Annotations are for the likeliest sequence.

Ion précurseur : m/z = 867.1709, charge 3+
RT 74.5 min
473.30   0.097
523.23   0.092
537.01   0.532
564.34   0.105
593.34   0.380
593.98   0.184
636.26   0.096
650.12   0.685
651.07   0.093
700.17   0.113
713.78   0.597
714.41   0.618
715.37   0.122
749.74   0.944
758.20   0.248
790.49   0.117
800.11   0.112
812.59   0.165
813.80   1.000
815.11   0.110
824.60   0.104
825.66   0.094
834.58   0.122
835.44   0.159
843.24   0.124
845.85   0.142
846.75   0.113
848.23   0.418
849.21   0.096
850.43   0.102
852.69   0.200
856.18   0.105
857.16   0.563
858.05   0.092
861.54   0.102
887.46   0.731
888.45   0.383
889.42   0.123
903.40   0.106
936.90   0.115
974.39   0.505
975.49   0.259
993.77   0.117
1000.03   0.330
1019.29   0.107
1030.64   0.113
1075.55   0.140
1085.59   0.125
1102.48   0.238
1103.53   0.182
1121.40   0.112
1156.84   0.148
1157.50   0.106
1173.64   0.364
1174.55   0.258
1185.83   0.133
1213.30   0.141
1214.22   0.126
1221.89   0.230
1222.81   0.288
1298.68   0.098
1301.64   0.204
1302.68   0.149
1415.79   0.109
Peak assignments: {"y4": 564.34, "y6": 790.49, "y7": 887.46, "y8": 974.39, "y9": 1102.48, "y10": 1173.64, "y11": 1301.64, "y17^2+": 1121.40, "b5^2+": 537.01, "b6": 1185.83, "b6^2+": 593.34, "b7": 1298.68, "b7^2+": 650.12, "b8^2+": 714.41, "b9^2+": 749.74, "b10^2+": 813.80, "b11^2+": 857.16, "b15^2+": 1075.55, "b16^2+": 1156.84, "b17^2+": 1213.30, "b11-H2O^2+": 848.23, "y7 13C": 888.45, "y8 13C": 975.49, "y9 13C": 1103.53, "y10 13C": 1174.55, "y11 13C": 1302.68}
Candidate: [+229.1629]-EIK[+229.1629]NELLQAQSPPELYLR
Match probability: 99%
Modified residues: a TMT 6/10/11-plex tag on the N-terminus and a TMT 6/10/11-plex tag on K3 | Elemental formula: C112[13C]8H197N27[15N]2O34 | Matched intensity: 63% | Backbone bonds with an ion: 13 of 17 | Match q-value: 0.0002 | Order not fixed by the main ion series: I2-E5, P13-E14

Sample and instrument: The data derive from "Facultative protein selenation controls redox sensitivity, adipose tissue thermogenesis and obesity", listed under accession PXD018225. Organism: Mus musculus. Digest: trypsin. Mass spectrometer LTQ Orbitrap Velos, fragmentation CID. MS2 resolution: low (0.5 m/z tolerance).